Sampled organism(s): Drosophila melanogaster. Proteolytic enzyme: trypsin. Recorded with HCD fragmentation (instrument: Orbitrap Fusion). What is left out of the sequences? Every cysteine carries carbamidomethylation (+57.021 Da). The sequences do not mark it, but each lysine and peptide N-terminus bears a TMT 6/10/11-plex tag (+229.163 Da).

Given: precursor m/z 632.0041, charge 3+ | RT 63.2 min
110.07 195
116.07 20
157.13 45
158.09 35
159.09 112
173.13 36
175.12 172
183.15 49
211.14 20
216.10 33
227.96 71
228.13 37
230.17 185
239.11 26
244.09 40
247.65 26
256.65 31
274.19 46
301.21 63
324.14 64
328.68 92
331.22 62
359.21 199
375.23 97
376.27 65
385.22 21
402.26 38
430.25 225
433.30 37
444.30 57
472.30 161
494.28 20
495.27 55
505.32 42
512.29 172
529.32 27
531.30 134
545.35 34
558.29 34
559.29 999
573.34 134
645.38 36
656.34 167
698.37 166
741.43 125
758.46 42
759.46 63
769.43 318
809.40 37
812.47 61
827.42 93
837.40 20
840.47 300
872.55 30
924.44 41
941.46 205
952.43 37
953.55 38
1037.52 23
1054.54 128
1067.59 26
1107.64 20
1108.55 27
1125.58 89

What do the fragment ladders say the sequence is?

The precursor m/z of 632.0041 at charge 3+ translates to a neutral mass of 1892.990 Da.

y ions: C-terminus first, starting mass water plus a proton (19.018):
y1 175.12: +156.10 = R
y2 274.19: +99.07 = V
y3 375.23: +101.04 = T
y4 512.29: +137.06 = H
y5 698.37: +186.08 = W
y6 827.42: +129.05 = E
y7 941.46: +114.04 = N
y8 1054.54: +113.08 = L/I
y9 1125.58: +71.04 = A
Intact peptide (MH+) less the final y ion: 768.42 = an unresolved gap

Take a proton (1.007) as the start and read the b series from the N-terminus:
b1 301.21: +300.20 = A with the terminal +229.16
b2 430.25: +129.04 = E
b3 559.29: +129.04 = E
b4 656.34: +97.05 = P
b5 769.43: +113.09 = L/I
b6 840.47: +71.04 = A
b7 953.55: +113.08 = L/I
b8 1067.59: +114.04 = N

This spectrum was matched to AEEPLALNEWHTVR, which has a computed mass of 1892.995 Da. The ladders do not distinguish L from I.

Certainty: very strong, 99%
Assigned peaks: 559.29: b3, 769.43: b5, 840.47: b6, 430.25: b2, 941.46: y7, 110.07: H immonium, 230.17: tag ion, 512.29: y4, 175.12: y1, 656.34: b4, 698.37: y5, 531.30: a3, 1054.54: y8, 741.43: a5, 159.09: W immonium, 375.23: y3, 827.42: y6, 1125.58: y9, 324.14: int(WH), 301.21: b1, 812.47: a6, 495.27: y4-NH3, 183.15: int(PL-CO), 274.19: y2, 924.44: y7-NH3, 244.09: int(NE), 953.55: b7, 402.26: a2, 228.13: int(LN), 809.40: y6-H2O, 158.09: y1-NH3, 216.10: int(NE-CO), 256.65: y4++, 1108.55: y9-NH3, 247.65: y4-H2O++, 239.11: int(HT), 1067.59: b8, 1037.52: y8-NH3, 494.28: y4-H2O, 211.14: int(PL)